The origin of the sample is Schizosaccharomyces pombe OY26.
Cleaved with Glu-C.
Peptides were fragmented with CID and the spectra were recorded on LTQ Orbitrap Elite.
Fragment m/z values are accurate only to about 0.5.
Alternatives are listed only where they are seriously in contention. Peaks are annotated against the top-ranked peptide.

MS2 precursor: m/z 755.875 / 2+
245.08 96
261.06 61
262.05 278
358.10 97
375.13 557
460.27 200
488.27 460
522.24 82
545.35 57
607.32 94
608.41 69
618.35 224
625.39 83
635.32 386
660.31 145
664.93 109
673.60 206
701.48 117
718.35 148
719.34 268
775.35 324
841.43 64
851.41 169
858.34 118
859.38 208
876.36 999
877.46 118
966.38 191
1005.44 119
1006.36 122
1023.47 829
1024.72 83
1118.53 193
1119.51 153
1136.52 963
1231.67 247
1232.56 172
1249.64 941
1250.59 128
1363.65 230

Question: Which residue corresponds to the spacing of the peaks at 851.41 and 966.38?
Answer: Difference 114.97, in line with aspartate (D) (residue mass 115.03).

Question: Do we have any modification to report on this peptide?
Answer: No modification to report.

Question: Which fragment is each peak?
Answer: 262.05 -> y2, 375.13 -> y3, 545.35 -> y5, 660.31 -> y6, 775.35 -> y7, 876.36 -> y8, 1023.47 -> y9, 1136.52 -> y10, 1250.59 -> y11, 261.06 -> b2, 635.32 -> b5, 851.41 -> b7, 966.38 -> b8, 1249.64 -> b11, 245.08 -> y2-NH3, 858.34 -> y8-H2O, 859.38 -> y8-NH3, 618.35 -> b5-NH3, 718.35 -> b6-H2O, 719.34 -> b6-NH3, 1231.67 -> b11-H2O, 460.27 -> a4, 607.32 -> a5, 358.10 -> y3-NH3 or b3-NH3, 488.27 -> y4 or b4, 1005.44 -> b9-H2O or y9-H2O, 1006.36 -> b9-NH3 or y9-NH3, 1118.53 -> b10-H2O or y10-H2O, 1363.65 -> y12 or b12, 877.46 -> y8 isotope

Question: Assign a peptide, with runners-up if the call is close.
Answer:
1) FINIFTDDGLLNE (0.99)

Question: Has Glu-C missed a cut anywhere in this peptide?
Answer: Missed cleavages: none.

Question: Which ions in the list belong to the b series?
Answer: b2, b5, b7, b8 and b11.